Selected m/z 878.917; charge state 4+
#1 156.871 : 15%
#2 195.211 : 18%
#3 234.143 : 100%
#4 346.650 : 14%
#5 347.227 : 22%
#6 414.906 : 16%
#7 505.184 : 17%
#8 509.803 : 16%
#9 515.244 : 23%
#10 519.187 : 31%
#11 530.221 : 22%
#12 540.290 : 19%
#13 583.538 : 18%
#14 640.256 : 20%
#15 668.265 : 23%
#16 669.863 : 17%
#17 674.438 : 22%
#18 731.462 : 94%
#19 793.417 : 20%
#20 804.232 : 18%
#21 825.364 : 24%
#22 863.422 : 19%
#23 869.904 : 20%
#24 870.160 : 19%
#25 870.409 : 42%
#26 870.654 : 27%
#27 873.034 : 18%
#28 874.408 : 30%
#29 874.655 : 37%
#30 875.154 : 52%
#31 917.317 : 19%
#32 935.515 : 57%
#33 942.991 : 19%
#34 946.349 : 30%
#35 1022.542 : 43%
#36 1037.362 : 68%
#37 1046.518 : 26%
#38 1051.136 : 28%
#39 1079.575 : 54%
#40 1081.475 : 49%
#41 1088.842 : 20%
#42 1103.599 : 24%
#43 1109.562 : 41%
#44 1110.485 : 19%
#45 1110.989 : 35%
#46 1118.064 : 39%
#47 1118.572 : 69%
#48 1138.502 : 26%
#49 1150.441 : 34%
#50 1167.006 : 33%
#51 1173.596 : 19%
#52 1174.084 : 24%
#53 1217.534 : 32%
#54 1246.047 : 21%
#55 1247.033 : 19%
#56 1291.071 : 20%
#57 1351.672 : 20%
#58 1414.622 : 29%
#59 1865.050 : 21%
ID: K(+57.02)EAESC(+57.02)DC(+57.02)LQGFQLTHSLGGGTGSGM(+15.99)GTLLISK
Match probability: 10%
Other possibilities: KE(+57.02)AESC(+57.02)DC(+57.02)LQGFQLTHSLGGGTGSGM(+15.99)GTLLISK (5%); KEAE(+57.02)SC(+57.02)DC(+57.02)LQGFQLTHSLGGGTGSGM(+15.99)GTLLISK (5%); (+57.02)-KEAESC(+57.02)DC(+57.02)LQGFQLTHSLGGGTGSGM(+15.99)GTLLISK (5%)
Neutral mass: 3511.639 Da
Identified fragments for the first candidate:
234.14: y(2)
347.23: y(3)
674.44: y(6)
731.46: y(7)
935.52: y(9)
1022.54: y(10)
1079.58: y(11)
540.29: y(11)(2+)
1351.67: y(15)
1118.06: y(23)(2+)
515.24: b(4)
1037.36: b(8)
519.19: b(8)(2+)
1150.44: b(9)
668.27: b(11)(2+)
1081.48: b(18)(2+)
1138.50: b(20)(2+)
1167.01: b(21)(2+)
1217.53: b(22)(2+)
1246.05: b(23)(2+)
942.99: y(20)-H2O(2+)
1109.56: y(23)-NH3(2+)
1173.60: y(24)-NH3(2+)
874.41: prec-H2O(4+)
874.66: prec-NH3(4+)
1118.57: y(23)(2+) M+1

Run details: The sample is from Homo sapiens. The proteins had been digested by trypsin. Run on Orbitrap Fusion Lumos, fragmented with HCD.